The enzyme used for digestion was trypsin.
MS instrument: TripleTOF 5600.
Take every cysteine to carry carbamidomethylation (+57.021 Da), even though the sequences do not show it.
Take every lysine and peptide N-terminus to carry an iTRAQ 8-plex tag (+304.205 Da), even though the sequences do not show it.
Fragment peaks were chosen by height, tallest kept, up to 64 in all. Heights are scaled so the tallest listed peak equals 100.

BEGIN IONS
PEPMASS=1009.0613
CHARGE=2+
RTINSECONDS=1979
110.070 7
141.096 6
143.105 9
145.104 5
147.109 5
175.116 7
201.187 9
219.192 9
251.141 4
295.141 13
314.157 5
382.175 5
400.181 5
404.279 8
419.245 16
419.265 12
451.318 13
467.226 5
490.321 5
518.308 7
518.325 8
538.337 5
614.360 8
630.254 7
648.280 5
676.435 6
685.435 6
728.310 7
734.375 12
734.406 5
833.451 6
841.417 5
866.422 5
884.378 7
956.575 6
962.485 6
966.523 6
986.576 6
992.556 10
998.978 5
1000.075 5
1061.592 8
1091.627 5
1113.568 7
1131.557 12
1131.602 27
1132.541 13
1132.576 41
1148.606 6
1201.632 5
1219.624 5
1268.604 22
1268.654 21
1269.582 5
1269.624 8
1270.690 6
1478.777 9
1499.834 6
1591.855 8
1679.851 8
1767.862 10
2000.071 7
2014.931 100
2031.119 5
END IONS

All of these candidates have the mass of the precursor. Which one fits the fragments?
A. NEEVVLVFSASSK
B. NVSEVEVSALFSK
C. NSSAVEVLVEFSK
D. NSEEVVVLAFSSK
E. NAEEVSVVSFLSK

Select B (NVSEVEVSALFSK). How many b and y ions does each candidate match? 1 for A, 9 for B, 1 for C, 3 for D and 2 for E.

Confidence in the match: confident
Peak annotations: 451.318 [y1], 490.321 [a2], 518.325 [b2], 734.406 [b4], 833.451 [b5], 956.575 [y6], 1000.075 [precursor-H2O²⁺], 1061.592 [b7], 1131.602 [b8-NH3], 1148.606 [b8], 1201.632 [b9-H2O], 1219.624 [b9], 1499.834 [y11]